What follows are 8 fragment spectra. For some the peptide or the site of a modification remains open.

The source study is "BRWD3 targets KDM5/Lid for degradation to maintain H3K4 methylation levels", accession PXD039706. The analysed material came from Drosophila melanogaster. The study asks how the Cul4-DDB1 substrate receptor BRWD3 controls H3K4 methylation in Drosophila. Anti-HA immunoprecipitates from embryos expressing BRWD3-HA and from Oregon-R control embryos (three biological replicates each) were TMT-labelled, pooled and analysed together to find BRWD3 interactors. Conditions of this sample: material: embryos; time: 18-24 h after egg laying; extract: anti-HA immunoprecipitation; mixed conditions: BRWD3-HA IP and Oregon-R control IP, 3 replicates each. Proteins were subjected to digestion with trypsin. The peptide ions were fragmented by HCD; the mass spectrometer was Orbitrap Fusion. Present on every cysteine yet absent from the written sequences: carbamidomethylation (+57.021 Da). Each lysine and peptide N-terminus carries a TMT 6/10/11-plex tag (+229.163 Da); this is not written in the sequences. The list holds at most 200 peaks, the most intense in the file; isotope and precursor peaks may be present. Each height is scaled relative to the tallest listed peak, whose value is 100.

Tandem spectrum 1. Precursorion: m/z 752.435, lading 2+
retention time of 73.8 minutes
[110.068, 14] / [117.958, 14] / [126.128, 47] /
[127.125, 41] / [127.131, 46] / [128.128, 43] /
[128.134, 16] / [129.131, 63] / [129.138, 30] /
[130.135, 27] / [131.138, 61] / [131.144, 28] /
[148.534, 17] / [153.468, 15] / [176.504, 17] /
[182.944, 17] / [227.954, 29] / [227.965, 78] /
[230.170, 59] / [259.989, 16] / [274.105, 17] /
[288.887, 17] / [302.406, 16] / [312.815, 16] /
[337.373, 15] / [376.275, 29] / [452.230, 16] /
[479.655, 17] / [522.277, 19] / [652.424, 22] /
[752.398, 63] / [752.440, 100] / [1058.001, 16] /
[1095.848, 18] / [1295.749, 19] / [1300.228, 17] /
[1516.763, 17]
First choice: unidentified

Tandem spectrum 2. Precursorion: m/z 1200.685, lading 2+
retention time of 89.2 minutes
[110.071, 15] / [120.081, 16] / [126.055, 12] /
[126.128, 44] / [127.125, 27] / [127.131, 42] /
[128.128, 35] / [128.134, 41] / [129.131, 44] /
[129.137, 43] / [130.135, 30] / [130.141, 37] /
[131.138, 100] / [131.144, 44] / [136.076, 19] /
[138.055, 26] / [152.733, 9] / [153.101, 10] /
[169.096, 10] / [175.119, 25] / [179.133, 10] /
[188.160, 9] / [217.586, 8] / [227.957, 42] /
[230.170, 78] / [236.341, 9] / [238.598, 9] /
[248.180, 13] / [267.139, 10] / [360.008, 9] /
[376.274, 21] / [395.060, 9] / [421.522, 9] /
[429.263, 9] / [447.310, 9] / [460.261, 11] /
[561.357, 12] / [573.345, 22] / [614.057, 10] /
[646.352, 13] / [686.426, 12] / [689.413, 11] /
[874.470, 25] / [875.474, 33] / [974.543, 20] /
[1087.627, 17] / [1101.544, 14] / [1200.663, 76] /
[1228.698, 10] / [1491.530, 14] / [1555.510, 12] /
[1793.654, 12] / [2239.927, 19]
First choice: TEILTYPQIYFIGANAK, strong
Peak labels:
131.138: reporter ion
230.170: whole tag
126.128: reporter ion
129.131: reporter ion
131.144: reporter ion
129.137: reporter ion
127.131: reporter ion
128.134: reporter ion
130.141: reporter ion
128.128: reporter ion
130.135: reporter ion
127.125: reporter ion
573.345: b3
376.274: y1
136.076: imm Y
120.081: imm F
561.357: y3
686.426: b4
689.413: y5
460.261: b2
447.310: y2

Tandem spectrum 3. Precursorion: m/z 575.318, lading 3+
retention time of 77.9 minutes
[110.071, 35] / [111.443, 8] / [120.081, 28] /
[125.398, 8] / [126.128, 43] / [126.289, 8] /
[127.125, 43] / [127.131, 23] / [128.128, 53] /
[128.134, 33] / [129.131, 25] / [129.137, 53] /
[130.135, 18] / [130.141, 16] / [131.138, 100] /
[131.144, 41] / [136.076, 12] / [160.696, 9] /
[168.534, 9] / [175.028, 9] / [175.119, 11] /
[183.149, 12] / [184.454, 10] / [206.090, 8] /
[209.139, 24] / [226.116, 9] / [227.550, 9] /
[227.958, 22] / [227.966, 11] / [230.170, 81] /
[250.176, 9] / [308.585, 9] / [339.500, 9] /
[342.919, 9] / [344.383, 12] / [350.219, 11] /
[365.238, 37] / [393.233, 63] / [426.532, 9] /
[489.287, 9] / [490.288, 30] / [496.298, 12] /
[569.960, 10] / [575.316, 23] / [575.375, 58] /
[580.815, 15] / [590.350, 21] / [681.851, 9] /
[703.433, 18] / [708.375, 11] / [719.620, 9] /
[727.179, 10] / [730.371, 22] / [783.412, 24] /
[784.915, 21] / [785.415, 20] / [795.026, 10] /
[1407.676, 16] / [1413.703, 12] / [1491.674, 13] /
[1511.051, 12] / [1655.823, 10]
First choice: not identified

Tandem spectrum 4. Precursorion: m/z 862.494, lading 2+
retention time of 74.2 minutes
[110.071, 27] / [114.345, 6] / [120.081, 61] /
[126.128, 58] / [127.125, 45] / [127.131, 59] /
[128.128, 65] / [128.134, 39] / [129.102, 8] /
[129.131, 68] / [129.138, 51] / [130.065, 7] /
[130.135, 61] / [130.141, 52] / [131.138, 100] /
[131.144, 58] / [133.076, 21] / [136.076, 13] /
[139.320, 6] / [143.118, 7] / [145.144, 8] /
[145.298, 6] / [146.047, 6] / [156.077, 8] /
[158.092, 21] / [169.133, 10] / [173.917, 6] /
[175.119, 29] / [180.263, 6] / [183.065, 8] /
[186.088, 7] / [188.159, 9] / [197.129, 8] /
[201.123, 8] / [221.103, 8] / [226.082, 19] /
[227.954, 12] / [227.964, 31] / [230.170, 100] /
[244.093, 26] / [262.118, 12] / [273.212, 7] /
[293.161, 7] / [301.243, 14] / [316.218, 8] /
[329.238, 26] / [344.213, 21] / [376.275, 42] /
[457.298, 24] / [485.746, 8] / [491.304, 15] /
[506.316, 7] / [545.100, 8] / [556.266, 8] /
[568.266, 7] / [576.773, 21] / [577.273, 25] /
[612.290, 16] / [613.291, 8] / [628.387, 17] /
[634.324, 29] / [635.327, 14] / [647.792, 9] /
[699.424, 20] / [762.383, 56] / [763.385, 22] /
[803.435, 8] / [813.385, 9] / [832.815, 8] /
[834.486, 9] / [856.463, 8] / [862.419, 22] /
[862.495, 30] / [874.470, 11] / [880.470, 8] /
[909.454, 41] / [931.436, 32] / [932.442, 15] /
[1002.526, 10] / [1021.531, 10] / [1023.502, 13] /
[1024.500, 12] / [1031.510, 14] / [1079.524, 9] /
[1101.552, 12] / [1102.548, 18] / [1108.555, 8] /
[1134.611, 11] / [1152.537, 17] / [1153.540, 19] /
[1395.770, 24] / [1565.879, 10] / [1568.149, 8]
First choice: NLVCSAFIVDK, strong
Peak labels:
230.170: whole tag
131.138: reporter ion
129.131: reporter ion
128.128: reporter ion
120.081: imm F
130.135: reporter ion
127.131: reporter ion
126.128: reporter ion
131.144: reporter ion
130.141: reporter ion
129.138: reporter ion
127.125: reporter ion
376.275: y1
128.134: reporter ion
862.495: parent²⁺
457.298: b2
344.213: b1
491.304: y2
1134.611: b8
874.470: b6
1021.531: b7
803.435: b5
856.463: b6-H2O
316.218: a1

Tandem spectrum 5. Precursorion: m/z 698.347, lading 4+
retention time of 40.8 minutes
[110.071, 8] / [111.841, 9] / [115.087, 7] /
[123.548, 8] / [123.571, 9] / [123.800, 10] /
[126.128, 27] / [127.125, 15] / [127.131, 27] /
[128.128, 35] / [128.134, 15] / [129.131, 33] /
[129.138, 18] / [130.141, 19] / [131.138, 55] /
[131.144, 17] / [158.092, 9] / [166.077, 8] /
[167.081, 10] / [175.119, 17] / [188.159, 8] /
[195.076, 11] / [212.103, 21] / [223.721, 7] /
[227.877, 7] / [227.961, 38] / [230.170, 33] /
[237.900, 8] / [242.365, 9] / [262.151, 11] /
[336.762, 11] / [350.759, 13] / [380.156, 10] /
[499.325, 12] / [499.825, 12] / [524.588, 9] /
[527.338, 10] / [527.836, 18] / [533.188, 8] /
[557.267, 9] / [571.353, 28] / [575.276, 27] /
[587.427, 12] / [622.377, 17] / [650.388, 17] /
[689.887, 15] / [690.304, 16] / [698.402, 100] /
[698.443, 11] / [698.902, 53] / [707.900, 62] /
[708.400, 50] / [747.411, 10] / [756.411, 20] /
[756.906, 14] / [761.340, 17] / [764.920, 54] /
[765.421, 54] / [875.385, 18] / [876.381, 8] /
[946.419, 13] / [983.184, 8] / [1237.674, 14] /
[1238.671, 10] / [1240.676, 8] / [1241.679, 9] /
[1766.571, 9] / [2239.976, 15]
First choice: none found

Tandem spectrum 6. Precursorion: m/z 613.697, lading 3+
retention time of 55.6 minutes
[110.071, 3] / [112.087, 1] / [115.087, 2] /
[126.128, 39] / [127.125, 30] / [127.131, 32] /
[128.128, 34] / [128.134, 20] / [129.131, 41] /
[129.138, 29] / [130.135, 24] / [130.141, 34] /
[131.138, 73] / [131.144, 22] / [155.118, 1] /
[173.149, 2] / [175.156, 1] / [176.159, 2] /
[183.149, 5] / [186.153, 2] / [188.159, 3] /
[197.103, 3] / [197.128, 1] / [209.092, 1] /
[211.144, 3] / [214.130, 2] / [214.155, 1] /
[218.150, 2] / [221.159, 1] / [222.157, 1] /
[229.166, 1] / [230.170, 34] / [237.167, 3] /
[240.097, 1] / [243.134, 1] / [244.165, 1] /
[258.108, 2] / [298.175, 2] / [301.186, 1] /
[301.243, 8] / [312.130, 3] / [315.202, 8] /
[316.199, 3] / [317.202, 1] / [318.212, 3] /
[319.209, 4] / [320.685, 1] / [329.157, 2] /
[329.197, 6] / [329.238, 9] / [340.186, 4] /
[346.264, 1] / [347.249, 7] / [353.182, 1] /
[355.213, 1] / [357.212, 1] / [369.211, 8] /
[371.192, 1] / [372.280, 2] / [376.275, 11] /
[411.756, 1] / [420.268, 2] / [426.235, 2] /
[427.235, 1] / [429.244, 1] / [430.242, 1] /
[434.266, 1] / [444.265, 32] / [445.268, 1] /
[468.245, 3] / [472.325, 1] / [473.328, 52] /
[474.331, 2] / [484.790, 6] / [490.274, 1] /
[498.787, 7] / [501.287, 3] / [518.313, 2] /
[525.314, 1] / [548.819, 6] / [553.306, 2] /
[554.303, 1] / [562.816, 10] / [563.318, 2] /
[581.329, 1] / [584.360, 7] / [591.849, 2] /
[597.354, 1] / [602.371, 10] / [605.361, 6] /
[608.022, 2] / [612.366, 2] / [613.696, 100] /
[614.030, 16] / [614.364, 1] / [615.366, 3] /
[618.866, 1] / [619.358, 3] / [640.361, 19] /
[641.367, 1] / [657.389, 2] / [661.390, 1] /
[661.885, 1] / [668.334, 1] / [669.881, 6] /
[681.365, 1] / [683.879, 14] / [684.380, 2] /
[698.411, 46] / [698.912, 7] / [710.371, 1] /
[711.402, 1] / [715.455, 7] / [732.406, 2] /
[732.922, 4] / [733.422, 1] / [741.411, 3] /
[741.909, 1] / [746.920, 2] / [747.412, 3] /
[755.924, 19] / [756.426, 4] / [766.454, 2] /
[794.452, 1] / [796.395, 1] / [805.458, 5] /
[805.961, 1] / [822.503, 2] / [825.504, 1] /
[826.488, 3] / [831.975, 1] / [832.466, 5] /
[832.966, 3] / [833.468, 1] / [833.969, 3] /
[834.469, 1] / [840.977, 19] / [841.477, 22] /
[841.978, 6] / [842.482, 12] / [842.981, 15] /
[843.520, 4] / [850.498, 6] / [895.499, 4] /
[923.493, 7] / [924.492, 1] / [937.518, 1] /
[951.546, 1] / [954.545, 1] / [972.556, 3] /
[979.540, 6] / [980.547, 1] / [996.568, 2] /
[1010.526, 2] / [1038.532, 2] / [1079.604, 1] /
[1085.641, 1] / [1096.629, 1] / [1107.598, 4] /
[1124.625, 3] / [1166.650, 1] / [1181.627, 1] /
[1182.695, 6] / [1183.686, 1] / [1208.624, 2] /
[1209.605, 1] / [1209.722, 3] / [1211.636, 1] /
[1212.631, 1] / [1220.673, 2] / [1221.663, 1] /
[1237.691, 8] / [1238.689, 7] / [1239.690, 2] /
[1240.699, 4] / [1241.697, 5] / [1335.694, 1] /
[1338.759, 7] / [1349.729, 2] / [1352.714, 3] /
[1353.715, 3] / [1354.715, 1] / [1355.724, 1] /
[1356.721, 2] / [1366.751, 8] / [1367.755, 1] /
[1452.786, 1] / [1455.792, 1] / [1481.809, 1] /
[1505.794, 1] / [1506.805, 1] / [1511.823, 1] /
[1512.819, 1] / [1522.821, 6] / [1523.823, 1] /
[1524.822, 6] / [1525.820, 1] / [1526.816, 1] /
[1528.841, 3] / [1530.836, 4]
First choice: VNGRPLEQIEPK isolated at M+1, strong
Peak labels:
131.138: reporter ion
473.328: y2
698.411: y10²⁺
129.131: reporter ion
126.128: reporter ion
230.170: whole tag
130.141: reporter ion
128.128: reporter ion
127.131: reporter ion
127.125: reporter ion
129.138: reporter ion
130.135: reporter ion
131.144: reporter ion
128.134: reporter ion
376.275: y1
602.371: y3
329.238: b1
301.243: a1
584.360: y3-H2O
698.912: y10²⁺ isotope
715.455: y4
1182.695: y8
843.520: y5
340.186: int(PLE)
468.245: int(PLEQ)
237.167: y2²⁺
826.488: y5-NH3
972.556: y6
474.331: y2 isotope
591.849: y8²⁺
746.920: y11-NH3²⁺
112.087: imm R-NH3
710.371: int(PLEQIE)
825.504: y5-H2O
954.545: y6-H2O
371.192: int(LEQ)
353.182: int(LEQ-H2O)
581.329: int(PLEQI)
618.866: b9²⁺
661.390: y9-NH3²⁺
1085.641: y7

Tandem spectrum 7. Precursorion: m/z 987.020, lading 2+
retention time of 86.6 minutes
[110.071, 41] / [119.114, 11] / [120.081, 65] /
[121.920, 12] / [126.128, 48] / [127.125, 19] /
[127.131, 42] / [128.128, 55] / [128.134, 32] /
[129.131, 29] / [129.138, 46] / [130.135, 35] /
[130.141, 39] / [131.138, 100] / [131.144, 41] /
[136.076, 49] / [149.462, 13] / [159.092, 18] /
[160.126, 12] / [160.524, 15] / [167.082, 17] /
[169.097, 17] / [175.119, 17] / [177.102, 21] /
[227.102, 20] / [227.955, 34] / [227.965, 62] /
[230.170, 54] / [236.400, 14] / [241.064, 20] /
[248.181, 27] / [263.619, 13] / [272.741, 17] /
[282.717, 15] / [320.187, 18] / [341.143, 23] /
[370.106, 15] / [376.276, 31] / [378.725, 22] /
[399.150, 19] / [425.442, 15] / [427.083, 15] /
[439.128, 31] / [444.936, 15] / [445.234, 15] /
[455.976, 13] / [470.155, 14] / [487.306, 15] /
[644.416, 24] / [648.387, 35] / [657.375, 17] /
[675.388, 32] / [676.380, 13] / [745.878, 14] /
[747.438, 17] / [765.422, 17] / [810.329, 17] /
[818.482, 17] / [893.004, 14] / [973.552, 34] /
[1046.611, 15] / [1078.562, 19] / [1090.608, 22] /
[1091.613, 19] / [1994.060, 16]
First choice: unassigned

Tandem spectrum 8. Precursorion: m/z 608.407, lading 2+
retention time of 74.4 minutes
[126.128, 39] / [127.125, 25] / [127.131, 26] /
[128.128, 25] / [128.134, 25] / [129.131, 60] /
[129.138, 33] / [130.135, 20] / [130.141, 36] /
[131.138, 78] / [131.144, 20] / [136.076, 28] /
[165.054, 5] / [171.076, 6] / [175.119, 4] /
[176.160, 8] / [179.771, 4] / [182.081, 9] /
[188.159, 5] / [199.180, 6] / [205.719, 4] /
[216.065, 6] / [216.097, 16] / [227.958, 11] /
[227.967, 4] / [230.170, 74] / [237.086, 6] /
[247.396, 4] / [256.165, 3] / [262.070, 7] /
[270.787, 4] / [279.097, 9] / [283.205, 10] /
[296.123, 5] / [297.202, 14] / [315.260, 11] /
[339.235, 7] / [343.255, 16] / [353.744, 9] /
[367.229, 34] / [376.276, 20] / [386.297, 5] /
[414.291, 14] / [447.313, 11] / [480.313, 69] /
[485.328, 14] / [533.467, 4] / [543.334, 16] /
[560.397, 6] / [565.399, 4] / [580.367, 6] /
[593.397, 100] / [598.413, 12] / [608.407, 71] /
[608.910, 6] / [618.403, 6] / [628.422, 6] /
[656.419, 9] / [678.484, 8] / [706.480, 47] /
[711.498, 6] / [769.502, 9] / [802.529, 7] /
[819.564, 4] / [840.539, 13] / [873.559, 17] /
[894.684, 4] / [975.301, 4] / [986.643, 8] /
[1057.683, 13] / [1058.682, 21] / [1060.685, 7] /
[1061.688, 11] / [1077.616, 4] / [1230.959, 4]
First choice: LAELLAK, weak; or LAEILAK, weak
Leucine and isoleucine cannot be told apart here.
Peak labels, taking the likeliest candidate:
131.138: reporter ion
230.170: whole tag
608.407: parent²⁺
129.131: reporter ion
126.128: reporter ion
130.141: reporter ion
129.138: reporter ion
127.131: reporter ion
128.134: reporter ion
128.128: reporter ion
127.125: reporter ion
376.276: y1
131.144: reporter ion
130.135: reporter ion
873.559: y6
343.255: b1
543.334: b3
414.291: b2
840.539: b6
315.260: a1
447.313: y2
769.502: b5
656.419: b4
802.529: y5
628.422: a4
560.397: y3
608.910: parent²⁺ isotope
386.297: a2